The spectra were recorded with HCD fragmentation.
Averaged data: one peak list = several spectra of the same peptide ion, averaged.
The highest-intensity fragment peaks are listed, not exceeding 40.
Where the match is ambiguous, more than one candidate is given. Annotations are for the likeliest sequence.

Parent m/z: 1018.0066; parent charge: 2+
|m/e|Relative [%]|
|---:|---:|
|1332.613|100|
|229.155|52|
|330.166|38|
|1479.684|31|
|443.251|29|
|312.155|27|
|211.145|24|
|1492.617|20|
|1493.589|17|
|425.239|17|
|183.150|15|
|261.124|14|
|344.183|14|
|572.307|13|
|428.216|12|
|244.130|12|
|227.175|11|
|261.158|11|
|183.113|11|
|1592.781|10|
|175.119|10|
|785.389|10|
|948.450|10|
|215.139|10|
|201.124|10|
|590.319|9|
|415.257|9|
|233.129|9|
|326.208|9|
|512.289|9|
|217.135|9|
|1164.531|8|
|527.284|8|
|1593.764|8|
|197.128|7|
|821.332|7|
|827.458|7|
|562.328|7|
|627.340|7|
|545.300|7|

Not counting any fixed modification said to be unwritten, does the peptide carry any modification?
None.

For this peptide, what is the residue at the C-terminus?
K, lysine.

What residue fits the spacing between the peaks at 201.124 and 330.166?
Subtraction gives 129.042, which matches the residue mass of glutamate (E) (129.043).

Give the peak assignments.
* 183.11 = b2-H2O
* 201.12 = b2
* 227.18 = internal IL
* 261.16 = internal LF
* 312.16 = b3-H2O
* 330.17 = b3
* 415.26 = a4
* 425.24 = b4-H2O
* 443.25 = b4
* 512.29 = y4
* 785.39 = y7
* 948.45 = y8
* 1164.53 = y10
* 1332.61 = y12
* 1479.68 = y13
* 1592.78 = y14
* 1593.76 = y14 M+1

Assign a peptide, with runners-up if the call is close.
#1 LSEILFPASEYGTDAFFK	0.99

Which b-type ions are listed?
b2, b3 and b4.

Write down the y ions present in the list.
y4, y7, y8, y10, y12, y13 and y14.